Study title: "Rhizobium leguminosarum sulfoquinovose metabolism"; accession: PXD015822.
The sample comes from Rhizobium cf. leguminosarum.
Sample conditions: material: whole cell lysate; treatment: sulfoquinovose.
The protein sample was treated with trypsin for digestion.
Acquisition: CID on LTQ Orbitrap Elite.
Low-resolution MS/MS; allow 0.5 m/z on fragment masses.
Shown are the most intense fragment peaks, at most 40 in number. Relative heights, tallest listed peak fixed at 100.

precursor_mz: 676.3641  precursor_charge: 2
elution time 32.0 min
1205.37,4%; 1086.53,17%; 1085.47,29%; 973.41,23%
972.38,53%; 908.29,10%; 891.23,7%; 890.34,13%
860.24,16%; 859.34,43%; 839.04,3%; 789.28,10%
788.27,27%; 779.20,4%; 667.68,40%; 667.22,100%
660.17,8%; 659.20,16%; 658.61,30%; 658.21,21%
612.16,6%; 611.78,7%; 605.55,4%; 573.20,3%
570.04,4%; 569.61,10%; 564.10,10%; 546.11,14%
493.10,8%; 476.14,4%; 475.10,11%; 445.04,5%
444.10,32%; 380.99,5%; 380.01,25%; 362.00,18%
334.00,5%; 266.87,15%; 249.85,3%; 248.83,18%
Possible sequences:
1. EHILANTEPSLK (0.99)
PTMs: none; Elemental formula: C59H98N16O20; Theoretical neutral mass: 1350.7143 Da; Bonds covered: 8 of 11; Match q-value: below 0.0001; Observed mass: 1350.714 Da; Order taken from the database: N6-T7, P9-L11
Assignments:
ion	m/z
b_2-H2O	248.83
b_2	266.87
b_3-H2O	362.00
b_3	380.01
b_3 isotope	380.99
y_4	444.10
y_4 isotope	445.04
b_4-H2O	475.10
b_4	493.10
b_5-H2O	546.11
b_5	564.10
y_5	573.20
y_11++	611.78
precursor-H2O++	667.22
b_7	779.20
y_7	788.27
y_7 isotope	789.28
y_8	859.34
y_8 isotope	860.24
b_8-H2O	890.34
b_8	908.29
y_9	972.38
y_9 isotope	973.41
y_10	1085.47
y_10 isotope	1086.53
b_11	1205.37